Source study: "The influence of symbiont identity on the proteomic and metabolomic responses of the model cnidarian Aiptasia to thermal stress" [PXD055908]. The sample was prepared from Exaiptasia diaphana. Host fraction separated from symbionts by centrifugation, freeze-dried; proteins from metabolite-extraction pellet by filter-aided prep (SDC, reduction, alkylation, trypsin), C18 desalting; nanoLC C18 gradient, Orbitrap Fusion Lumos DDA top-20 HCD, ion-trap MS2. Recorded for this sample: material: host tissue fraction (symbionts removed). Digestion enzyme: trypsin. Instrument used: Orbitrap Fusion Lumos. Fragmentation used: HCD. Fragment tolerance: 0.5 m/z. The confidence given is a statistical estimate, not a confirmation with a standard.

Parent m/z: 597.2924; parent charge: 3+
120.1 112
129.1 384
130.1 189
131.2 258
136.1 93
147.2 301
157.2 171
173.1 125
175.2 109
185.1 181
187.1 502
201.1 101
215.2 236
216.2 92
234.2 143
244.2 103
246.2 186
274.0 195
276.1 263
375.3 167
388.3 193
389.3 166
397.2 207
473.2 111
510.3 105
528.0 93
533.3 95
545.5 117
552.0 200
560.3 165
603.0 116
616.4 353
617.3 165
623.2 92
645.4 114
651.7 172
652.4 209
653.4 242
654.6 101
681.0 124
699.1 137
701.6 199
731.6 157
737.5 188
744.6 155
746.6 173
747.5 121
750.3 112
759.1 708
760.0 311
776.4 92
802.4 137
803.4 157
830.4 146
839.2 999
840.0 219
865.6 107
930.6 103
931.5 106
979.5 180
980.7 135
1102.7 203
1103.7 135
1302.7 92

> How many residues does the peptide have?
Its length is 17 residues.

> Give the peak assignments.
ion	m/z
y1-H2O	129.1
y1	147.2
y2	246.2
b2	274.0
y4	388.3
y11²⁺	552.0
y6	616.4
y6 M+1	617.3
y14²⁺	701.6
y7	731.6
b14²⁺	737.5
y15²⁺	759.1
y8	802.4
y16²⁺	839.2
y9	930.6
y11	1102.7
y11 M+1	1103.7
y13	1302.7

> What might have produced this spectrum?
1. IC[Carbamidomethyl]DVAEGDKADIDAAVK 0.99

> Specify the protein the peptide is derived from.
Aldehyde dehydrogenase domain-containing protein (A0A913Y784), residues 37 to 53.